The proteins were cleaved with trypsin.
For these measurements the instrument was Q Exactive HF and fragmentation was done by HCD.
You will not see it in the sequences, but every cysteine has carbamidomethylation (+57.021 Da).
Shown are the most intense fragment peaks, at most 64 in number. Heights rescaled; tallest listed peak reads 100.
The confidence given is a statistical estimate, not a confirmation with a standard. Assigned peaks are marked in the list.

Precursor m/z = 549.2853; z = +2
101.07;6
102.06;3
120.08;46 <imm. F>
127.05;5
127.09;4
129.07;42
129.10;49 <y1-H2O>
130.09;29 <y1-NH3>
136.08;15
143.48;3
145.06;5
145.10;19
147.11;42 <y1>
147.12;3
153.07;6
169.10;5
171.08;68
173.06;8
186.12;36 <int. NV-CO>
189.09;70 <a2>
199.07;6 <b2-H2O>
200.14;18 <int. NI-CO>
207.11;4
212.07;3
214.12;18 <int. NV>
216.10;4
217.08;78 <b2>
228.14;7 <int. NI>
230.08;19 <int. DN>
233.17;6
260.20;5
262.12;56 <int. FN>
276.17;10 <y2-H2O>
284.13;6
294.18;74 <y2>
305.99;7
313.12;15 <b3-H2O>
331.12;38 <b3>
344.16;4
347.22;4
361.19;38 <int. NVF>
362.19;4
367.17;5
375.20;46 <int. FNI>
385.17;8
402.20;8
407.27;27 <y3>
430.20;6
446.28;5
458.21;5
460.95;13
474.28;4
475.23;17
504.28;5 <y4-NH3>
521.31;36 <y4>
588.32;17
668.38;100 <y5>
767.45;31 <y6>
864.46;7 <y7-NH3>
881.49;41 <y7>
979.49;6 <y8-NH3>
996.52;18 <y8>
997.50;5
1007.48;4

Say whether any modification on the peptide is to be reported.
Nope.

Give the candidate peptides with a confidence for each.
TDNVFNIFK, 0.99

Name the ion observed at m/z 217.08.
The peak at m/z 217.08 is the ion b2, which here means the first 2 residues (TD), charge 1+.